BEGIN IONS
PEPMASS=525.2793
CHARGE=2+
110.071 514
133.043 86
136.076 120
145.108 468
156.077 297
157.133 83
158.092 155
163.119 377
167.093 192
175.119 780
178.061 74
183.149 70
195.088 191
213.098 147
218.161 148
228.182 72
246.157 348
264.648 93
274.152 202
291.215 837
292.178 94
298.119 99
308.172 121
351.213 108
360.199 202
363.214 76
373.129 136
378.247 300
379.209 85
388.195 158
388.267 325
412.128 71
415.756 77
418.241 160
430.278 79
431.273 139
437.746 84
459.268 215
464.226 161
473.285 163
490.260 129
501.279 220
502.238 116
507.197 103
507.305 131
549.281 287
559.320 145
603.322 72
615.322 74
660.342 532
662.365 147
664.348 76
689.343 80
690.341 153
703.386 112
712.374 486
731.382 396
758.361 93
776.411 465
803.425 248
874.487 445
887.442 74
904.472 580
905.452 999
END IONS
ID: [+144.1021]-ENLMGSVR - confident
Mods: an iTRAQ 4-plex tag on the N-terminus; Chemical formula: C40[13C]3H76N13[15N]O14S; Monoisotopic mass: 1048.5457 Da; Intensity explained: 28%; Bonds covered: 6 of 7; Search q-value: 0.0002; Taxon: Mus musculus; Stretches of unproven order: S6-V7
What each peak is: 145.108 [cleaved tag], 158.092 [y(1)-NH3], 175.119 [y(1)], 246.157 [a(1)], 274.152 [b(1)], 360.199 [a(2)], 388.195 [b(2)], 418.241 [y(4)], 473.285 [a(3)], 501.279 [b(3)], 549.281 [y(5)], 662.365 [y(6)], 689.343 [b(5)], 758.361 [b(6)-H2O], 776.411 [y(7)]

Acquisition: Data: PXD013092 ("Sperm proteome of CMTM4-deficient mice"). Material from Mus musculus was analysed. Recorded for this sample: material: sperm; itraq mix: Cmtm4 knockout and wild type. The peptides result from digestion with trypsin. Mass spectrometer used: Q Exactive.